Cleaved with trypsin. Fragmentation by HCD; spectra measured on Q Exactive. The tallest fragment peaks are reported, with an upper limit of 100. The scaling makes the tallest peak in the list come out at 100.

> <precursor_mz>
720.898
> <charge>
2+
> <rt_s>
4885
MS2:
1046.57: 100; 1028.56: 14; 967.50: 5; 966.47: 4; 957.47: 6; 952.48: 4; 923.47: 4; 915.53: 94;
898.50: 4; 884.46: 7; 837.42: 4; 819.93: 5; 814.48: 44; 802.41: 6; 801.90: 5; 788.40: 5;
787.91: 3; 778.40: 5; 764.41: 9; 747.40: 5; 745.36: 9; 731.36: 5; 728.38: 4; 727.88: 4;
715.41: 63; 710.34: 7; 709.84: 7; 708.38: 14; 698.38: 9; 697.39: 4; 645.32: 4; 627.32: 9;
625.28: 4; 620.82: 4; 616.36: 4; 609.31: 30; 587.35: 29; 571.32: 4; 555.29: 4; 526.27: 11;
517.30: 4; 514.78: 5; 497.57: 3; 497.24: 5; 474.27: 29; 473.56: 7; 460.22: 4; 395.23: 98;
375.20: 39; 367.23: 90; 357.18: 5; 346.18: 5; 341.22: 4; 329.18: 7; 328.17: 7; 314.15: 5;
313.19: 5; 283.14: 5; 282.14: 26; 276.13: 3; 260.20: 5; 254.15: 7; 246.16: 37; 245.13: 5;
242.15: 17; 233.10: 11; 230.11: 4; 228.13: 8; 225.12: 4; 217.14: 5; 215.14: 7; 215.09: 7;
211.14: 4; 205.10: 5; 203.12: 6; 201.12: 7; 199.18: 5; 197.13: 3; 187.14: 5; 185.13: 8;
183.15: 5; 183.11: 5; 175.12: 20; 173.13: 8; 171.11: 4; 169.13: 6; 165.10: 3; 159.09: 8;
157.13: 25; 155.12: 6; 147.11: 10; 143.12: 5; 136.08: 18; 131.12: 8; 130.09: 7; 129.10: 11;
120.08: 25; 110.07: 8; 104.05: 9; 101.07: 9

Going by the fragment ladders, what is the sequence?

Charge 2+ and m/z 720.898 put the neutral mass of the precursor at 1439.781 Da.

Stepping through the y ions from the C-terminus, beginning from water plus a proton (19.018):
y1 175.12: +156.10 = R
y2 246.16: +71.04 = A
y3 375.20: +129.04 = E
y4 474.27: +99.07 = V
y5 587.35: +113.08 = L/I
y6 715.41: +128.06 = Q
y7 814.48: +99.07 = V
y8 915.53: +101.05 = T
y9 1046.57: +131.04 = M
MH+ minus the last y ion: 394.22 = residues left unassigned

The b ladder begins at 1.007 (a proton) and is read from the N-terminus:
b 282.14: +281.13 = residues left unassigned
b 395.23: +113.09 = L/I
b 526.27: +131.04 = M
b 627.32: +101.05 = T

So far the sequence reads {281.13}LMTVQLVEAR, with masses in place of the unread parts. Read L as L or I.

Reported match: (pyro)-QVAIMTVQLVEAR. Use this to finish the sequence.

(pyro)-QVA accounts for the 281.13 gap (calc. 281.138).
Calculated mass 1439.781 Da; observed 1439.781 Da.

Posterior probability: 0.99
Marked peaks: 175.12 -> y1 | 246.16 -> y2 | 375.20 -> y3 | 474.27 -> y4 | 587.35 -> y5 | 715.41 -> y6 | 814.48 -> y7 | 915.53 -> y8 | 1046.57 -> y9 | 282.14 -> b3 | 395.23 -> b4 | 526.27 -> b5 | 627.32 -> b6 | 698.38 -> y6-NH3 | 898.50 -> y8-NH3 | 1028.56 -> y9-H2O | 514.78 -> y9-H2O++ | 571.32 -> y10-H2O++ | 609.31 -> b6-H2O | 708.38 -> b7-H2O | 837.42 -> b8-NH3 | 183.11 -> a2 | 254.15 -> a3 | 367.23 -> a4 | 143.12 -> internal VA-CO | 157.13 -> internal AI-CO | 171.11 -> internal VA | 173.13 -> internal TV-CO | 185.13 -> internal AI | 201.12 -> internal TV | 205.10 -> internal MT-CO | 215.09 -> internal MT-H2O | 217.14 -> internal IM-CO | 228.13 -> internal VQ | 233.10 -> internal MT | 242.15 -> internal QL | 245.13 -> internal IM | 328.17 -> internal IMT-H2O | 329.18 -> internal TVQ | 341.22 -> internal VQL | 346.18 -> internal IMT | 460.22 -> internal MTVQ | 101.07 -> immonium Q | 104.05 -> immonium M